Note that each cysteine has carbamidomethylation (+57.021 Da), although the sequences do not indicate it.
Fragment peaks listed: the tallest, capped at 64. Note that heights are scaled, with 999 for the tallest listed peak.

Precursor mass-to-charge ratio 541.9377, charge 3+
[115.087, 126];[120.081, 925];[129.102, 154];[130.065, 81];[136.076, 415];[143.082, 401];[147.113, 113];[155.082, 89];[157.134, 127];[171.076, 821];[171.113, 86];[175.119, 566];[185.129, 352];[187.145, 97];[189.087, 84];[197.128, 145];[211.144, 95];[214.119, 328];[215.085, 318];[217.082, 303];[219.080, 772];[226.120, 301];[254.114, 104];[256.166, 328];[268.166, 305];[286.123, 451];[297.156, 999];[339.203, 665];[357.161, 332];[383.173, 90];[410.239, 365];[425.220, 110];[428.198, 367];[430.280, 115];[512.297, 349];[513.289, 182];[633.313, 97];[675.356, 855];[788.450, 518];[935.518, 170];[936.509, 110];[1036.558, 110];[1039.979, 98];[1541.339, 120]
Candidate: DMQAAATFLYSHIR (90%)
Mods: none
Theoretical neutral mass: 1622.7875 Da
Error: +2.3 ppm
Share of listed intensity explained: 37%
Cleavages seen: 6 of 13
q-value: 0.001
Measured neutral mass: 1622.791 Da
Order not fixed by the main ion series: D1-A6, S11-I13
Fragment assignments:
Imm-F 120.081
Imm-Y 136.076
y1 175.119
internal-AAA 214.119
a2 219.080
y4 512.297
y5 675.356
y6 788.450
y7 935.518
y8 1036.558

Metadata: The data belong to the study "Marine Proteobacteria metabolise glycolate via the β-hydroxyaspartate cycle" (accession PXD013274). Material from Paracoccus denitrificans PD1222 was analysed. The sample: strain: PD1222; material: cells; time: mid-exponential phase; extract: SDS lysate, tryptic peptides (SP3). Digestion was done with trypsin. The mass spectrometer used for acquisition was Q Exactive.